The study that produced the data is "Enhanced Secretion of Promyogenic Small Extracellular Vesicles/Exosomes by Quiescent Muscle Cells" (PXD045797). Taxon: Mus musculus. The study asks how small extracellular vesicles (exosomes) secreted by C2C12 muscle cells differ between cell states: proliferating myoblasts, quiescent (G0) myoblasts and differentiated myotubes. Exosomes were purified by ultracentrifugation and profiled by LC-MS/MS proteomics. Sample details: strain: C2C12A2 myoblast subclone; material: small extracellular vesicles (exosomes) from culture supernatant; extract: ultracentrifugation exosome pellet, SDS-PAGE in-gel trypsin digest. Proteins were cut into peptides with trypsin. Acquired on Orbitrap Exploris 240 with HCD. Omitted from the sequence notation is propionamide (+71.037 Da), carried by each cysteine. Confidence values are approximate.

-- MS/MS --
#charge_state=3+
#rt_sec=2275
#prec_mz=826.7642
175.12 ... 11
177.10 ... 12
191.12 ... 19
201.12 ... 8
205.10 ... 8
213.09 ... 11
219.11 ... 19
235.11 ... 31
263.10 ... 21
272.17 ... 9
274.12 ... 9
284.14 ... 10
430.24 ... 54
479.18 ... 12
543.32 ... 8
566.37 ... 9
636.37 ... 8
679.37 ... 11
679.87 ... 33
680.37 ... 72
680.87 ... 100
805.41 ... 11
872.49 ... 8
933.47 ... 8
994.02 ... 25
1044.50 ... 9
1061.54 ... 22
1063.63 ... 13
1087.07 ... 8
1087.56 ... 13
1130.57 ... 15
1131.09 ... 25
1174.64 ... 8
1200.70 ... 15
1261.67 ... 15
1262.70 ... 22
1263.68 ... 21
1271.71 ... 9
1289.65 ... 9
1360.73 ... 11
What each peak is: 175.12: y1 +R, 1063.63: y10, 1200.70: y11 +H, 1271.71: y12 +A, 636.37: y12++, 994.02: y18++, 1087.07: y19++ +W, 1130.57: y20++ +S, 219.11: b2 +FA, 191.12: a2, 1087.56: y19++ isotope
Peptide: FASWDEMNLLAHGLLQLGHGLR - 90%
Calculated monoisotopic mass: 2477.2638 Da | Matched intensity: 21% | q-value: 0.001 | Protein match: Angiopoietin-related protein 4 (Angptl4, Q9Z1P8) | Position in protein: 35-56 | Precursor neutral mass: 2477.271 Da | Order taken from the database: F1-A2, D5-L10, G13-L21